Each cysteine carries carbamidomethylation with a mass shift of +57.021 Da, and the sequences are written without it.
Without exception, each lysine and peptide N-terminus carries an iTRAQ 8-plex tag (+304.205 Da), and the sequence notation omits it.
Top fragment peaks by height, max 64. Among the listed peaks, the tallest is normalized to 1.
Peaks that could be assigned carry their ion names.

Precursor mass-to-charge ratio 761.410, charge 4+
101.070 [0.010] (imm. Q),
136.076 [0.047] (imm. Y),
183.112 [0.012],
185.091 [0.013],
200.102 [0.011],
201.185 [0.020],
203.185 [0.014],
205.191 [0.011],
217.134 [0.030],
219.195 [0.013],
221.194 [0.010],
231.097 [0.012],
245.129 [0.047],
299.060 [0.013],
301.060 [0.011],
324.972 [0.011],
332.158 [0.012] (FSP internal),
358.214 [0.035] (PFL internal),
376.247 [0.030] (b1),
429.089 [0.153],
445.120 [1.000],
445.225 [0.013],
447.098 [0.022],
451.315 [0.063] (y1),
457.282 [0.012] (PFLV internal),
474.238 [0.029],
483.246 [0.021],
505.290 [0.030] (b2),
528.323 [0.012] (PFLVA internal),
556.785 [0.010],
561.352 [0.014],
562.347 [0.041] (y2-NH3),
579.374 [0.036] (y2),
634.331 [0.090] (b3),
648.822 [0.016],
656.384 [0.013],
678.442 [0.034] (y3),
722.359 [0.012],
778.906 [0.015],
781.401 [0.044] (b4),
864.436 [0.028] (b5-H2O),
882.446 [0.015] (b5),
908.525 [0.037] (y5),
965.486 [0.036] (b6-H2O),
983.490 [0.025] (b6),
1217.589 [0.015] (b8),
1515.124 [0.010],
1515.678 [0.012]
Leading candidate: AEEFTTFSPFLVAQYVTEVQK (99%)
Modifications: only the fixed ones; Molecular formula: C128[13C]14H216N30[15N]2O41; Monoisotopic mass: 3041.6211 Da; Explained intensity: 29%; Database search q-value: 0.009; Source protein: URB2 ribosome biogenesis homolog (Urb2, D4AAN0); Protein positions: 1460-1480; Observed mass: 3041.611 Da; Order taken from the database: F7-S8, P9-V16, T17-E18

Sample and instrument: Sample: Rattus rattus. Proteins were subjected to digestion with trypsin. Tandem mass spectra were obtained on LTQ Orbitrap Velos by means of HCD fragmentation.